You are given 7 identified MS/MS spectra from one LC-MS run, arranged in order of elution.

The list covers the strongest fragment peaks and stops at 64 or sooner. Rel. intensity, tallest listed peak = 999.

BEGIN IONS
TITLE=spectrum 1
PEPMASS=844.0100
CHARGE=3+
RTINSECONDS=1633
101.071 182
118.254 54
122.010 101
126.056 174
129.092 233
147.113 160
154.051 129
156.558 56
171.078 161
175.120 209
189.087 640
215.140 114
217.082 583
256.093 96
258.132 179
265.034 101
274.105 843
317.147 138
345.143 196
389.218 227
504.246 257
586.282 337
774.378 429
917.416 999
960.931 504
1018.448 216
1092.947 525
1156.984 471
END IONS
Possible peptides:
#1 SEGAC[Methylthio]DSPSSDKENSSQAAQDNQK selected as M+1 - 0.90
Intensity explained: 79% | Precursor neutral mass: 2529.008 Da (M+1 peak)
Fragment annotation: 101.071 is Q immonium, 147.113 is y(1)+, 189.087 is a(2)+, 217.082 is b(2)+, 256.093 is b(3)-H2O+, 265.034 is internal-C[Methylthio]D, 274.105 is b(3)+, 317.147 is a(4)+, 345.143 is b(4)+, 389.218 is y(3)+, 504.246 is y(4)+, 774.378 is y(7)+, 917.416 is y(17)++, 960.931 is y(18)++, 1018.448 is y(19)++, 1092.947 is y(20)++, 1156.984 is y(22)++

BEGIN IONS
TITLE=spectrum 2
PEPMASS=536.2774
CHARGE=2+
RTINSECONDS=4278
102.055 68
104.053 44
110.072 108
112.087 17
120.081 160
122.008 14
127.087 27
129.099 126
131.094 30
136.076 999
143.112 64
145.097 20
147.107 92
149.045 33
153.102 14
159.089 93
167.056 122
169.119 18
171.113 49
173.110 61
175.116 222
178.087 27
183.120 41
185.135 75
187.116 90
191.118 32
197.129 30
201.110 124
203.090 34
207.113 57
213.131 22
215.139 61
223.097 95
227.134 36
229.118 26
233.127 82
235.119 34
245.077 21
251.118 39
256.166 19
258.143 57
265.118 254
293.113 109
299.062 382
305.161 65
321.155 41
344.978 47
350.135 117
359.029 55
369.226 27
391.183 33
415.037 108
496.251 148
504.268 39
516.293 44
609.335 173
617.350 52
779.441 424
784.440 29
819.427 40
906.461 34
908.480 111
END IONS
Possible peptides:
#1 YEGLISAYR - 0.99
Intensity explained: 48% | Precursor neutral mass: 1070.540 Da
Fragment annotation: 102.055 is E immonium, 112.087 is R-NH3 immonium, 136.076 is Y immonium, 171.113 is internal-GL, 175.116 is y(1)+, 265.118 is a(2)+, 293.113 is b(2)+, 321.155 is y(2)-NH3+, 350.135 is b(3)+, 496.251 is y(4)+, 609.335 is y(5)+, 779.441 is y(7)+, 908.480 is y(8)+

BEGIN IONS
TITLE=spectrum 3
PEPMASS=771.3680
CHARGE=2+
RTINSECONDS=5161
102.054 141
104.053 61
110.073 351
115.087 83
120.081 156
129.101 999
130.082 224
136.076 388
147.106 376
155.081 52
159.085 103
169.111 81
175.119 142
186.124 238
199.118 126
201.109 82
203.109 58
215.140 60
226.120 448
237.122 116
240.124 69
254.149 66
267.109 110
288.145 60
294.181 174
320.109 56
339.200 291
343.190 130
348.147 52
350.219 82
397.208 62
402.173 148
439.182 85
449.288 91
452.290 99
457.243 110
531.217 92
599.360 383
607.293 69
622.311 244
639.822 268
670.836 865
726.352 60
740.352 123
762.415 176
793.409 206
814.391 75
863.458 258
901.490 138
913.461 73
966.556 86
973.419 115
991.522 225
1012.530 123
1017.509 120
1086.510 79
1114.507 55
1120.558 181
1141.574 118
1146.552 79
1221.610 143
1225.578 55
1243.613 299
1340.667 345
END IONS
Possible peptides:
#1 GC[Methylthio]LTEQTYPEVVR selected as M+1 - 0.90
Intensity explained: 19% | Precursor neutral mass: 1540.721 Da (M+1 peak)
Fragment annotation: 102.054 is E immonium, 136.076 is Y immonium, 175.119 is y(1)+, 320.109 is b(3)+, 599.360 is y(5)+, 762.415 is y(6)+, 863.458 is y(7)+, 991.522 is y(8)+, 1120.558 is y(9)+, 1221.610 is y(10)+

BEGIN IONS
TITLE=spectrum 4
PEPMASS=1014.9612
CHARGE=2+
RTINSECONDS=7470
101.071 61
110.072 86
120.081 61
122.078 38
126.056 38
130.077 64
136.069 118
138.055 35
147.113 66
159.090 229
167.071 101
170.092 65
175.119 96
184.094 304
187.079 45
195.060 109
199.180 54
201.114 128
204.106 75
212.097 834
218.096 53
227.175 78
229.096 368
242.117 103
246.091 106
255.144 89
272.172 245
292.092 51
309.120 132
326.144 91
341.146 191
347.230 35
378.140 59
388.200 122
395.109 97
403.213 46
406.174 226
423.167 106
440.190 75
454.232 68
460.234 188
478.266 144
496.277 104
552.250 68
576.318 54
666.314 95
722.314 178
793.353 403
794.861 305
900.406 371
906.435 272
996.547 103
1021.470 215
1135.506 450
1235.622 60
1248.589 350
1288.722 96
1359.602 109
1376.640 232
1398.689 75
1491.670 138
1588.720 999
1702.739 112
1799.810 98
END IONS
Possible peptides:
#1 NNPNPDQLNDIAC[Methylthio]LGMPR selected as M+1 - 0.99
Intensity explained: 59% | Precursor neutral mass: 2027.908 Da (M+1 peak)
Fragment annotation: 101.071 is Q immonium, 175.119 is y(1)+, 229.096 is b(2)+, 255.144 is y(2)-NH3+, 272.172 is y(2)+, 309.120 is b(3)-NH3+, 326.144 is b(3)+, 341.146 is internal-PDQ, 403.213 is y(3)+, 423.167 is b(4)-NH3+, 440.190 is b(4)+, 454.232 is internal-PDQL, 460.234 is y(4)+, 722.314 is y(6)+, 793.353 is y(7)+, 794.861 is y(14)++, 900.406 is y(16)++, 906.435 is y(8)+, 1021.470 is y(9)+, 1135.506 is y(10)+, 1248.589 is y(11)+, 1359.602 is y(12)-NH3+, 1376.640 is y(12)+, 1491.670 is y(13)+, 1588.720 is y(14)+, 1702.739 is y(15)+, 1799.810 is y(16)+

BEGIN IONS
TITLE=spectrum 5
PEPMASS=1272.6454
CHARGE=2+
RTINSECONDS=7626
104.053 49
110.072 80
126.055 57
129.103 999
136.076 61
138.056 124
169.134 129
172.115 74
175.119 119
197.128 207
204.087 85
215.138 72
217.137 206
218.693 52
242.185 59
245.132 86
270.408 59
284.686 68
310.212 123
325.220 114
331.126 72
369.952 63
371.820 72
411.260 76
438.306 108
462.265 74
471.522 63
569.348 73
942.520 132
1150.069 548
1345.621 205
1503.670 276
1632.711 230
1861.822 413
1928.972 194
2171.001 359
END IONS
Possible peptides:
#1 MIKPVLTQESADYIAEEYSSLR selected as M+1 - 0.90
Intensity explained: 56% | Precursor neutral mass: 2543.276 Da (M+1 peak)
Fragment annotation: 104.053 is M immonium, 136.076 is Y immonium, 169.134 is internal-PV-CO, 175.119 is y(1)+, 197.128 is internal-PV, 215.138 is internal-LT, 217.137 is a(2)+, 242.185 is internal-IK, 245.132 is b(2)+, 310.212 is internal-PVL, 325.220 is internal-KPV, 411.260 is internal-PVLT, 438.306 is internal-IKPV, 462.265 is y(4)+, 569.348 is b(5)+, 1150.069 is y(20)++, 1345.621 is y(11)+, 1503.670 is y(13)+, 1632.711 is y(14)+, 1861.822 is y(16)+

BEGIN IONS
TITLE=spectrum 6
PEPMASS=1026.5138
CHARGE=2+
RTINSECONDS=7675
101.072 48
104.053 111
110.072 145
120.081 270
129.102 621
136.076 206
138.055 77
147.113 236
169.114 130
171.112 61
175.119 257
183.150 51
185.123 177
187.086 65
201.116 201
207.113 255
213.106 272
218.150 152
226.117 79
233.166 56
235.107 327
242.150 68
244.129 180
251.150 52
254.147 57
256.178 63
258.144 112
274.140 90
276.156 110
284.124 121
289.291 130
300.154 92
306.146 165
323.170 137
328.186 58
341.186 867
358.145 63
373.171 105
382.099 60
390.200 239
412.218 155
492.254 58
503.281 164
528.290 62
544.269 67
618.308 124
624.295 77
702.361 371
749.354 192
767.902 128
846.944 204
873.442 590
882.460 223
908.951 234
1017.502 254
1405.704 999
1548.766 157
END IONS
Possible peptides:
#1 SFAPDKPGEIFLMDLNEK selected as M+1 - 0.99
Intensity explained: 55% | Precursor neutral mass: 2051.013 Da (M+1 peak)
Fragment annotation: 104.053 is M immonium, 120.081 is F immonium, 129.102 is y(1)-H2O+, 147.113 is y(1)+, 207.113 is a(2)+, 235.107 is b(2)+, 244.129 is internal-DK, 258.144 is y(2)-H2O+, 276.156 is y(2)+, 284.124 is internal-APD, 300.154 is internal-GEI, 306.146 is b(3)+, 373.171 is y(3)-NH3+, 390.200 is y(3)+, 412.218 is internal-APDK, 503.281 is y(4)+, 618.308 is y(5)+, 749.354 is y(6)+, 873.442 is y(15)++, 908.951 is y(16)++, 1017.502 is precursor-NH3++, 1405.704 is y(12)+, 1548.766 is b(14)+

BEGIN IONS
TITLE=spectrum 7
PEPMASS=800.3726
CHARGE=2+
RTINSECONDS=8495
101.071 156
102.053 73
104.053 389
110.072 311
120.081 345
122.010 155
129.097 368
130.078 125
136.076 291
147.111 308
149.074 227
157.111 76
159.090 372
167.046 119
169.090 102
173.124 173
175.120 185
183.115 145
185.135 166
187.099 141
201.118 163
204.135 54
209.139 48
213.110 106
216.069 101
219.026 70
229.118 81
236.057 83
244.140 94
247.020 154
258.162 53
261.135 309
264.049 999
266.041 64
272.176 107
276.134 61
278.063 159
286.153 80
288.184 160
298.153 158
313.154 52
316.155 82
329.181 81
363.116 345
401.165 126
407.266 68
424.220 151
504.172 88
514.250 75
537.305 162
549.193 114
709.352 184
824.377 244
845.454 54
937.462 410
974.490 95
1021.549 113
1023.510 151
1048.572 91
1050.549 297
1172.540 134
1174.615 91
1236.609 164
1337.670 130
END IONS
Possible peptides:
#1 C[Methylthio]NVWILDGDLYNK selected as M+1 - 0.99
Intensity explained: 43% | Precursor neutral mass: 1598.731 Da (M+1 peak)
Fragment annotation: 122.010 is a(1)+, 136.076 is Y immonium, 147.111 is y(1)+, 159.090 is W immonium, 229.118 is internal-LD, 247.020 is b(2)-NH3+, 258.162 is internal-VW-CO, 264.049 is b(2)+, 286.153 is internal-VW, 363.116 is b(3)+, 401.165 is internal-LDGD, 424.220 is y(3)+, 537.305 is y(4)+, 549.193 is b(4)+, 709.352 is y(6)+, 824.377 is y(7)+, 937.462 is y(8)+, 1050.549 is y(9)+, 1236.609 is y(10)+

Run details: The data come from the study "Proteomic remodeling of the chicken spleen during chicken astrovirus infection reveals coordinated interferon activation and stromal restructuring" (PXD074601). The sample was taken from Gallus gallus. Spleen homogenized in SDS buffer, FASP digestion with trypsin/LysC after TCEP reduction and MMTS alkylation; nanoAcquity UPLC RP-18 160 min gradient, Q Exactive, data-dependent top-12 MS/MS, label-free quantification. The sample: strain: specific-pathogen-free White Leghorn; material: spleen; time: 4 days post-infection. The sample was digested using trypsin. Instrument for these spectra: Q Exactive.